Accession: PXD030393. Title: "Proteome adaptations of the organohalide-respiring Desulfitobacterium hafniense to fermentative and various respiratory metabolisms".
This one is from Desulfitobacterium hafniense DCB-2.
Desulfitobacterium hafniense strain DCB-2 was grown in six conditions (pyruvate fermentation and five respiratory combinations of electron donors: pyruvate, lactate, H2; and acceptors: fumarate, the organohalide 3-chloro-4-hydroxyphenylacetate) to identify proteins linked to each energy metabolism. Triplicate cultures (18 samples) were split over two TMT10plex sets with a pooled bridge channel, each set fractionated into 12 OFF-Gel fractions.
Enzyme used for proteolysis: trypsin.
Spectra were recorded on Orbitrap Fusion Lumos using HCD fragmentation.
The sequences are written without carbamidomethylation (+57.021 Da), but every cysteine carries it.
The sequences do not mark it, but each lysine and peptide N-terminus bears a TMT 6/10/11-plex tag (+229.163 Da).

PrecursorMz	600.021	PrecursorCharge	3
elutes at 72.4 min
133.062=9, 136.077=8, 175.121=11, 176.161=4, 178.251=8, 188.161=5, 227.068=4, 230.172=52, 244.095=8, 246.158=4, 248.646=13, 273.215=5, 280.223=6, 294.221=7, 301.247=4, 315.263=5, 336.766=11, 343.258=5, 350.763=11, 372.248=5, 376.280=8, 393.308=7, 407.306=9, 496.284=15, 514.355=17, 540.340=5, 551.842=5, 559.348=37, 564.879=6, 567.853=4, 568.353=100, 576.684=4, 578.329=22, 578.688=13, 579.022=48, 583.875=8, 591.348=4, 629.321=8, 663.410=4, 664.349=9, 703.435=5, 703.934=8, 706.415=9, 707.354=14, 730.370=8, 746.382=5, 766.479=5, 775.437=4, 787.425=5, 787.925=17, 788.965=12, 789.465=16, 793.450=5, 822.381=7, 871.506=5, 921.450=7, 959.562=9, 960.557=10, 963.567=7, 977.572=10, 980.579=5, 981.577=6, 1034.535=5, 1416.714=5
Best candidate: KIIVDTYGGM(+15.99)AR - fairly high, 90%
Chemical formula: C74[13C]8H138N18[15N]2O22S
Calculated mass: 1797.0224 Da
Bond coverage: 8 of 11
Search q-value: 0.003
Protein: S-adenosylmethionine synthase (metK, B8FSB9)
Residues: 257-268
Neutral mass: 1797.041 Da
Annotation:
cleaved tag	230.172
b5^2+	514.355
y7-CH4SO	707.354
precursor-CH4SO^3+	578.688
y1	175.121
b2^2+	350.763
b3^2+	407.306
imm Y	136.077
b9^2+ iso1	703.934
y9-CH4SO	921.450
b1^2+	294.221
y8-CH4SO	822.381
b6^2+	564.879
b9^2+	703.435
y10-CH4SO	1034.535
y2	246.158